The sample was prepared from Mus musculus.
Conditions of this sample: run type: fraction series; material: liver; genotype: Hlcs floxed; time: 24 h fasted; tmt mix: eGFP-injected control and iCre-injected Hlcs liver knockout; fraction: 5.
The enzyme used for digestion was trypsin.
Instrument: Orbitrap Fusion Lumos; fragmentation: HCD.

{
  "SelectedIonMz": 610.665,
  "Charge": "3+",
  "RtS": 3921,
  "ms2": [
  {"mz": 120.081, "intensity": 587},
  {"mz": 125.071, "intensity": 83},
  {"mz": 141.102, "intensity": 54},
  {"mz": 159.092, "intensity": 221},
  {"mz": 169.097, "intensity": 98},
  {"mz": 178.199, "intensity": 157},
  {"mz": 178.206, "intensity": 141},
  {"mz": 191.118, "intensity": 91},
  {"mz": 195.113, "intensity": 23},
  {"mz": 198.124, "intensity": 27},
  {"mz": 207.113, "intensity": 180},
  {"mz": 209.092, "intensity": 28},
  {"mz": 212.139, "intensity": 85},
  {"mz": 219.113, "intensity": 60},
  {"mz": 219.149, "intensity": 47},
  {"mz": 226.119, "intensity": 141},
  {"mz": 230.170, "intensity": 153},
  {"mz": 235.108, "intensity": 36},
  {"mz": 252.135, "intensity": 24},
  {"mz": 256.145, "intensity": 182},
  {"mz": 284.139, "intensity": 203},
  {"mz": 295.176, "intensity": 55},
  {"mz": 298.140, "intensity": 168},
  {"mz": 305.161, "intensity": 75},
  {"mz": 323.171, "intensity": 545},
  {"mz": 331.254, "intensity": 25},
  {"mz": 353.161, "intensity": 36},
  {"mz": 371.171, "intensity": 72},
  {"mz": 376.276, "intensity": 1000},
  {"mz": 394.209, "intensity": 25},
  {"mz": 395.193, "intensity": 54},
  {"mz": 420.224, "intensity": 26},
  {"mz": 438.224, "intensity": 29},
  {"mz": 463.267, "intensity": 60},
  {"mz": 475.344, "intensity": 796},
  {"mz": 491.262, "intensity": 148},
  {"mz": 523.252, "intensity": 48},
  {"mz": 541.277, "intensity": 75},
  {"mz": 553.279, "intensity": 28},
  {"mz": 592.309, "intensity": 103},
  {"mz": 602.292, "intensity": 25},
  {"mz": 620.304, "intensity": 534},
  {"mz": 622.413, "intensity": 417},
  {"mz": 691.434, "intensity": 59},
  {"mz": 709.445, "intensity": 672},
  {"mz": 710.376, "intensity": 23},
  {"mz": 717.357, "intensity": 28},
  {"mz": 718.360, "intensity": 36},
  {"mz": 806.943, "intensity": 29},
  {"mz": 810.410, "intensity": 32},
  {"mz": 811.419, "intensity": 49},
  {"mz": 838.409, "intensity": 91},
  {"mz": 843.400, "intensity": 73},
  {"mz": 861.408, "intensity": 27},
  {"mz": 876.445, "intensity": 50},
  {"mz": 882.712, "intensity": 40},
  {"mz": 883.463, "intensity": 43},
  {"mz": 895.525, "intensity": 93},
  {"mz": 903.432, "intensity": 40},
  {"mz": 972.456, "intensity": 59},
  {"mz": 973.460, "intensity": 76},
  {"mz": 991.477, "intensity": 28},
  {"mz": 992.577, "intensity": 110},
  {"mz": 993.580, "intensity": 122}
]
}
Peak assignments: 376.276 -> y1; 475.344 -> y2; 622.413 -> y3; 709.445 -> y4; 895.525 -> y5; 992.577 -> y6; 219.113 -> b2; 541.277 -> b5; 838.409 -> b8; 691.434 -> y4-H2O; 191.118 -> a2; 810.410 -> a8; 141.102 -> internal AP-CO; 169.097 -> internal AP; 195.113 -> internal PP; 198.124 -> internal PQ-CO; 207.113 -> internal SF-CO; 226.119 -> internal PQ; 235.108 -> internal SF; 256.145 -> internal PW-CO; 284.139 -> internal PW; 298.140 -> internal PAE; 323.171 -> internal PPQ; 353.161 -> internal PWS-H2O; 371.171 -> internal PWS; 394.209 -> internal APPQ; 395.193 -> internal PAEP; 420.224 -> internal PPQP; 491.262 -> internal PPQPA; 523.252 -> internal PQPAE; 620.304 -> internal PPQPAE; 120.081 -> imm(F); 159.092 -> imm(W); 230.170 -> whole tag; 993.580 -> y6 isotope
Leading candidate: FAPPQPAEPWSFVK[TMT6plex] - high
PTMs: a TMT 6/10/11-plex tag on K14